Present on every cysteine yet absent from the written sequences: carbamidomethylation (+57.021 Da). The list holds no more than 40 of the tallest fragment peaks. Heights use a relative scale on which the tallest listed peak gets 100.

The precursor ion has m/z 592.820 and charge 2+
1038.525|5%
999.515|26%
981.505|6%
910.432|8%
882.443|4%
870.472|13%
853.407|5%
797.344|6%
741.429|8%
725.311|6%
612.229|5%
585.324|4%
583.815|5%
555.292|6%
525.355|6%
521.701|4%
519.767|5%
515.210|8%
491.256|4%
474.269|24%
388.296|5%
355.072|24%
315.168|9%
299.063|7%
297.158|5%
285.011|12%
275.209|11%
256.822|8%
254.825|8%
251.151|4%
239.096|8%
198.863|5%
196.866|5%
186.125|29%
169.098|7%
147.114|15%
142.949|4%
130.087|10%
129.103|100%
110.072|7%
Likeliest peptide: GKEESEHLKK - 99%
Modifications: none; Calculated monoisotopic mass: 1183.6197 Da; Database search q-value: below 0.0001; Taxon: Candida albicans; Residues whose order the peaks leave open: G1-K2, S5-E6
Fragment ions:
147.114  y1
275.209  y2
388.296  y3
525.355  y4
741.429  y6
870.472  y7
999.515  y8
186.125  b2
315.168  b3
797.344  b7
910.432  b8
1038.525  b9
519.767  b9^2
129.103  y1-18
130.087  y1-17
981.505  y8-18
491.256  y8-18^2
169.098  b2-17
297.158  b3-18
583.815  precursor-18^2
251.151  int HL
110.072  H immonium

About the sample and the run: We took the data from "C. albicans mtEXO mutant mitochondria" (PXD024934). The sample was obtained from Candida albicans. The study examines how loss of the main mitochondrial RNA-degrading complex (mtEXO) changes the mitochondrial proteome of Candida albicans. Proteins from mitochondria isolated from mutant and control strains were compared by LC-MS/MS. Experimental condition: material: isolated mitochondria; extract: FASP trypsin digest. Digestion of the proteins employed trypsin. Spectra from LTQ Orbitrap Elite, fragmentation method HCD.